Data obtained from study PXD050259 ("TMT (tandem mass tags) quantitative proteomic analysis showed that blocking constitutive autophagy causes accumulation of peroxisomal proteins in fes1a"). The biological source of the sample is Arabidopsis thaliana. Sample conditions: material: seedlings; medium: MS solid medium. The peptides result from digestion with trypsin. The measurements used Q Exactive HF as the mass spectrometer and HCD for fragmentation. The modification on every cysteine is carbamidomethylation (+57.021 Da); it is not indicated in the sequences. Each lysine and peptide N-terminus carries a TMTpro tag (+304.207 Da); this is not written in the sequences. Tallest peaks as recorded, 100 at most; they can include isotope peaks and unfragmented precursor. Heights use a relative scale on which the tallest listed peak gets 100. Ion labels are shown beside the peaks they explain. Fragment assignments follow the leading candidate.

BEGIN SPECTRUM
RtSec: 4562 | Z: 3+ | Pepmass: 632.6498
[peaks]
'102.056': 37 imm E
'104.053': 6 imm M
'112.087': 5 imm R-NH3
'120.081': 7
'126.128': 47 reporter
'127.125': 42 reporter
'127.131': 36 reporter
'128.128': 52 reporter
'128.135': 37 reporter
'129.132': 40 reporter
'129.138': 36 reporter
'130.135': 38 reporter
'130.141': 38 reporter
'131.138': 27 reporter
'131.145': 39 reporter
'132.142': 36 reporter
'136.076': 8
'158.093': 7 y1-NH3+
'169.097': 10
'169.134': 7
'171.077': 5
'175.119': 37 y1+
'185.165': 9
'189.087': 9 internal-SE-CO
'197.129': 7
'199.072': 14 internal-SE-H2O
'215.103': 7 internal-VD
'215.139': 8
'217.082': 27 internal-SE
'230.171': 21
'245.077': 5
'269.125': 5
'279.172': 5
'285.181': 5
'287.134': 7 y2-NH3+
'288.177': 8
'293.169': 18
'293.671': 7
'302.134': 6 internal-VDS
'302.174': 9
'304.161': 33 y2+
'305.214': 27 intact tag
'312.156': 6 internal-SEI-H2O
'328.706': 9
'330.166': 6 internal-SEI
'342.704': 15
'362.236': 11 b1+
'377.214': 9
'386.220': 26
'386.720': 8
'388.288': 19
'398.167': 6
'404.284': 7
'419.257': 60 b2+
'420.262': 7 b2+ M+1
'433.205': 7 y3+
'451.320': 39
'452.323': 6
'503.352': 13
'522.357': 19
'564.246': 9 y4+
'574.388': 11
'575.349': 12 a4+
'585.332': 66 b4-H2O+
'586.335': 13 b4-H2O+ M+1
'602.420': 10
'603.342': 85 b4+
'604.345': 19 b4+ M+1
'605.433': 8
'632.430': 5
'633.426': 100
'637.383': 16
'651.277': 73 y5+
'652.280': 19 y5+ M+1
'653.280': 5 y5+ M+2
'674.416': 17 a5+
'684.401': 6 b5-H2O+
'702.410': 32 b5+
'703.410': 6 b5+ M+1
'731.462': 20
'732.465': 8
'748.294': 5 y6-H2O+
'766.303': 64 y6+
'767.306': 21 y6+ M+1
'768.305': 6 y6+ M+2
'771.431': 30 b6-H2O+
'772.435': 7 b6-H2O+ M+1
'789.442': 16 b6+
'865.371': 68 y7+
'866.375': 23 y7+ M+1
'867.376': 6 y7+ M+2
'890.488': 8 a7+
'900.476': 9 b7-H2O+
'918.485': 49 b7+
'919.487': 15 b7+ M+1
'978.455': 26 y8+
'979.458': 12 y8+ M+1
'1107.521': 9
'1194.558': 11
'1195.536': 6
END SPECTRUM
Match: GGPSVSEIVDSMEER
Match confidence: 0.99
Runners-up: none
Formula: C72[13C]7H131N19[15N]2O30S
Calculated mass: 1894.9267 Da
Residues whose order the peaks leave open: P3-S4